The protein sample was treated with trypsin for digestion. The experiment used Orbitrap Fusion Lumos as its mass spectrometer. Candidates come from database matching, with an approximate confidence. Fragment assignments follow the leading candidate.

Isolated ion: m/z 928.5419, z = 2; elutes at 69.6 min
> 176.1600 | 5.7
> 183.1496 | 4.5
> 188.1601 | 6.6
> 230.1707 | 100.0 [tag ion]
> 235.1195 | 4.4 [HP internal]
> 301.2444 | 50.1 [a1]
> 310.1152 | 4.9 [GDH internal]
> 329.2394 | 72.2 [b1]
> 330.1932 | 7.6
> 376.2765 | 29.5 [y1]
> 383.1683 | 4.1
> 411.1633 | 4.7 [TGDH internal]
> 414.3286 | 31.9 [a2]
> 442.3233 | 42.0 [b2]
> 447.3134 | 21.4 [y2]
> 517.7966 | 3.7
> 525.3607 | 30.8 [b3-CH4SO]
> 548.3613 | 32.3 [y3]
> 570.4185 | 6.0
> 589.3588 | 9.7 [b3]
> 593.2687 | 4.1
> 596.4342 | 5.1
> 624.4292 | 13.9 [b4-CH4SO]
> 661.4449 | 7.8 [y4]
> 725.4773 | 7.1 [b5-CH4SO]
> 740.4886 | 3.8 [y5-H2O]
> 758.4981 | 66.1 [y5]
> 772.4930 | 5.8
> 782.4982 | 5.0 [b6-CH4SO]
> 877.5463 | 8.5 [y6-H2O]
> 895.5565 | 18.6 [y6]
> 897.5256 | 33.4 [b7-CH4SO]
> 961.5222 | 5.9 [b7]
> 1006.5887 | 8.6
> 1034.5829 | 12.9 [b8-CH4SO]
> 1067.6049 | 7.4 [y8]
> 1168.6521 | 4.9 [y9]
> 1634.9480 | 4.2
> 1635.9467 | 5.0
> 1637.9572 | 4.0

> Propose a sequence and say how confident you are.
(tmt)-VIM(ox)VTGDHPITAK(tmt)
Reliability: 99%

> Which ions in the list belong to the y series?
y1, y2, y3, y4, y5, y6, y8 and y9.

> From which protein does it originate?
Sodium/potassium-transporting ATPase subunit alpha-1 (Atp1a1, Q8VDN2), residues 613 to 625; number of other genes with the same peptide: 5.

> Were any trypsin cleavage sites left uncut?
None were missed.

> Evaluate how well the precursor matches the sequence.
Error +2.7 ppm vs. calculated m/z 928.5394.